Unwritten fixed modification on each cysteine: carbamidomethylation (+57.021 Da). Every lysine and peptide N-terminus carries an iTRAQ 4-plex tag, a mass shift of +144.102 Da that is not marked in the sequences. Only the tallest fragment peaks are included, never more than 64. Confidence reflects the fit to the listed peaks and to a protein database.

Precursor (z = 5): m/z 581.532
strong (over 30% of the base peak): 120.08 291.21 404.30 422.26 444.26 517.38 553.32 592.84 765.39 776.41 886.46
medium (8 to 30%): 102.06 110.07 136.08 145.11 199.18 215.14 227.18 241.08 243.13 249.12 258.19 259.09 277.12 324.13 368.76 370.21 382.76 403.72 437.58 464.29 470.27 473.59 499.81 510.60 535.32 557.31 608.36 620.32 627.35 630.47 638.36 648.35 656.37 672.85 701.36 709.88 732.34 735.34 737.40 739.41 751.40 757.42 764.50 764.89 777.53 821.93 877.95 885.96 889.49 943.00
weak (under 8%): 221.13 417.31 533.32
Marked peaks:
ion	m/z
Imm-E	102.06
Imm-H	110.07
Imm-F	120.08
Imm-Y	136.08
whole tag	145.11
int IL-CO	199.18
int LE-CO	215.14
int IL	227.18
int LE	243.13
int EF-CO	249.12
int EF	277.12
y1+	291.21
b4++	382.76
y2+	404.30
b1+	417.31
b5++	464.29
b6++	499.81
b11+++	510.60
y3+	517.38
b7++	535.32
b8++	592.84
y4+	630.47
b9++	672.85
b10++	701.36
b4+	764.50
b11++	765.39
y5+	777.53
b12++	821.93
b13-NH3++	877.95
b13++	886.46
b14++	943.00
Proposed peptide: KPLHYAADCGQLEILEFLLLK
Probability: 0.99
Mods: only the fixed ones
Theoretical neutral mass: 2902.6356 Da
Protein match: Myotrophin (Mtpn, P62774)
Protein positions: 37-57
Measured neutral mass: 2902.624 Da
Order not fixed by the main ion series: P2-H4, L15-E16

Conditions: Sample species: Mus musculus. Conditions of this sample: material: sperm; itraq mix: Cmtm4 knockout and wild type. Proteolysis: trypsin. Mass spectrometer: Q Exactive.